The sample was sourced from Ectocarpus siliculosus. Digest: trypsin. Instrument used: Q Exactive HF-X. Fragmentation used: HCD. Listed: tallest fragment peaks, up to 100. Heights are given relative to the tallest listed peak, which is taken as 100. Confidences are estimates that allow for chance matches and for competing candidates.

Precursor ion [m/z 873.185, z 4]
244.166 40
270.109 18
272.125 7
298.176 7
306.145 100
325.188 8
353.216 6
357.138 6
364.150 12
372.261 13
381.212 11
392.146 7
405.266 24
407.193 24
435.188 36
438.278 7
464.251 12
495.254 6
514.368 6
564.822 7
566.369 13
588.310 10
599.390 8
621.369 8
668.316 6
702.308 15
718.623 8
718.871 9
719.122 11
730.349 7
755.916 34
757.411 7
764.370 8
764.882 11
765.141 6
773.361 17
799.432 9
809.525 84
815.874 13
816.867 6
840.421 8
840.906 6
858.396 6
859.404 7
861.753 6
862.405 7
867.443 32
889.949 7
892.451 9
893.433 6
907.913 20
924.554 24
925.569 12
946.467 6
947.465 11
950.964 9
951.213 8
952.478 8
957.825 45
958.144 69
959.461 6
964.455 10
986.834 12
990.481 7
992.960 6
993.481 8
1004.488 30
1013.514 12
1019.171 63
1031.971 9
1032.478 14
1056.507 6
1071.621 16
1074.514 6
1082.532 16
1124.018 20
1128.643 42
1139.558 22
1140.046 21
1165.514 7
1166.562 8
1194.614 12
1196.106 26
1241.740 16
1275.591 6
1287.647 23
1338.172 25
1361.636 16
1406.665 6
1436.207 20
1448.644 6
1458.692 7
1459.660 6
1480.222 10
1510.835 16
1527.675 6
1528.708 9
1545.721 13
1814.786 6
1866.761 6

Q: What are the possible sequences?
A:
- AYAEPSPVTGEGGLRDEYSPGDLGFDPLNLKPK [99%]

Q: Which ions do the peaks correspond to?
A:
- 244.166: y2
- 270.109: int(PGD)
- 298.176: int(PVT)
- 306.145: b3
- 325.188: int(PLN)
- 357.138: int(SPGD)
- 364.150: int(YAE)
- 372.261: y3
- 381.212: int(PSPV)
- 405.266: y7++
- 407.193: a4
- 435.188: b4
- 564.822: y10++
- 566.369: int(PLNLK)
- 599.390: y5
- 621.369: y11++
- 755.916: y14++
- 799.432: y15++
- 809.525: y7
- 892.451: y25+++
- 924.554: y8
- 957.825: y27+++
- 986.834: y28+++
- 1071.621: y9
- 1128.643: y10
- 1194.614: y22++
- 1287.647: y24++
- 1338.172: y25++
- 1510.835: y14

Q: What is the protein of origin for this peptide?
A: Light harvesting complex protein (LHCP17, D7G7S1), residues 150 to 182.

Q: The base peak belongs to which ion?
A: The ion at m/z 306.145 is b3, corresponding to the first 3 residues (AYA), charge 1+.

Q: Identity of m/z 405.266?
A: That peak, m/z 405.266, is y7++: the last 7 residues (PLNLKPK), charge 2+.

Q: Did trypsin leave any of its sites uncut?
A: 1; cleavage was missed after R15.